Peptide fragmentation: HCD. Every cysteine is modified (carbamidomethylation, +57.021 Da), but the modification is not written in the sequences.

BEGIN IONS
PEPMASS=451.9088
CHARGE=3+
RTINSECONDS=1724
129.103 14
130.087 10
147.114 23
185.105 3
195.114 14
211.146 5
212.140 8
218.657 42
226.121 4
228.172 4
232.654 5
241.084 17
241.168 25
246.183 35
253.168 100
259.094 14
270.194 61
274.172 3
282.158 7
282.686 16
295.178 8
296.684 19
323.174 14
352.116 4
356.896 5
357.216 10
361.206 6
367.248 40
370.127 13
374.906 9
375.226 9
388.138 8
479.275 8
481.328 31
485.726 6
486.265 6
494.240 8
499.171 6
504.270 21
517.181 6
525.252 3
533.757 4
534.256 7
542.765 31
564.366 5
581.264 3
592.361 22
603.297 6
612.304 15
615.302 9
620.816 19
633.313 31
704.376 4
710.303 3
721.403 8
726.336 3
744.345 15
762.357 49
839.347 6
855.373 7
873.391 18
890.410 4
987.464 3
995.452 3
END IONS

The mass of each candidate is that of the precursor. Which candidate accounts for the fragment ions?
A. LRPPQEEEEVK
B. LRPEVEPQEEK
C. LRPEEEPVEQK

Option A, LRPPQEEEEVK. Matching b and y ions: 18 for A, 7 for B and 7 for C.

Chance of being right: 99%
Assignments:
ion	m/z
y1-H2O	129.103
y1-NH3	130.087
y1	147.114
int PP	195.114
int PQ	226.121
y2-H2O	228.172
b4++	232.654
int EE-H2O	241.084
y2	246.183
b2-NH3	253.168
int EE	259.094
b2	270.194
b5++	296.684
int PPQ	323.174
y3-H2O	357.216
b6++	361.206
b3	367.248
int EEE-H2O	370.127
y3	375.226
int EEE	388.138
int RPPQ	479.275
y8-NH3++	485.726
y8++	494.240
y4	504.270
int EEEE	517.181
y9-H2O++	533.757
y9-NH3++	534.256
y9++	542.765
a5	564.366
int PPQEE	581.264
b5	592.361
y10-NH3++	612.304
y5-H2O	615.302
y10++	620.816
y5	633.313
b6-NH3	704.376
int PPQEEE	710.303
b6	721.403
y6-H2O	744.345
y6	762.357
y7-NH3	873.391
y7	890.410
y8	987.464